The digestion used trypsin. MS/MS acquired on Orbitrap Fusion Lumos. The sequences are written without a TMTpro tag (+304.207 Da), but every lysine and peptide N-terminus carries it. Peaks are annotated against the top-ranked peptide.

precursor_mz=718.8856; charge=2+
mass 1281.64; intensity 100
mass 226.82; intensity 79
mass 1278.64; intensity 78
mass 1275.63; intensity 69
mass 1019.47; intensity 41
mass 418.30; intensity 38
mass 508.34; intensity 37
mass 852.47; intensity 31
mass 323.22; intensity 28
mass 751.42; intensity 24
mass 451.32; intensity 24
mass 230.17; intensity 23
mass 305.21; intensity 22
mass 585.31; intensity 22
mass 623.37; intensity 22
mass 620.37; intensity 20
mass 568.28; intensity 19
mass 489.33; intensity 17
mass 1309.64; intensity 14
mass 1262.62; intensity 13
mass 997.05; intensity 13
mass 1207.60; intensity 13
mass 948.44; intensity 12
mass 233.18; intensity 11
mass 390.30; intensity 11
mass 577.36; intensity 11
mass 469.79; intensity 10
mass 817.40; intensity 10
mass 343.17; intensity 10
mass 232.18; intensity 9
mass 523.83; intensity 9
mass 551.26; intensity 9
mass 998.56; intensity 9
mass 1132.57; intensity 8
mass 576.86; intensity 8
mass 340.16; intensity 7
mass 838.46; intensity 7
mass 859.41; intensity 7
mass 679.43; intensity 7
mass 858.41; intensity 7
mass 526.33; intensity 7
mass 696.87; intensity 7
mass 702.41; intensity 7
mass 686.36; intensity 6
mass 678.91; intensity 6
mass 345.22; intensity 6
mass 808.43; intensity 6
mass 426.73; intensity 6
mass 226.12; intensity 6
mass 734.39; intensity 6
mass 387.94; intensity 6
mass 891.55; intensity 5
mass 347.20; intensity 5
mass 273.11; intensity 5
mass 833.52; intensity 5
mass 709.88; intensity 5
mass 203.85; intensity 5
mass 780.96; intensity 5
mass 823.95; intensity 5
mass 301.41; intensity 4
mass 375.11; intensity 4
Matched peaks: 585.31 (y5) | 686.36 (y6) | 817.40 (y7) | 948.44 (y8) | 1019.47 (y9) | 418.30 (b1) | 489.33 (b2) | 620.37 (b3) | 751.42 (b4) | 852.47 (b5) | 343.17 (y3-NH3) | 568.28 (y5-NH3) | 390.30 (a1) | 709.88 (p-H2O^2+) | 340.16 (PQN internal) | 305.21 (cleaved tag)
Best hit: LAMMTPQNAR
Confidence: very strong
Error: -2.4 ppm
Matched intensity: 29%
Cleavages seen: 5 of 9
Observed mass: 1435.757 Da
Residues the ladder does not order: P6-R10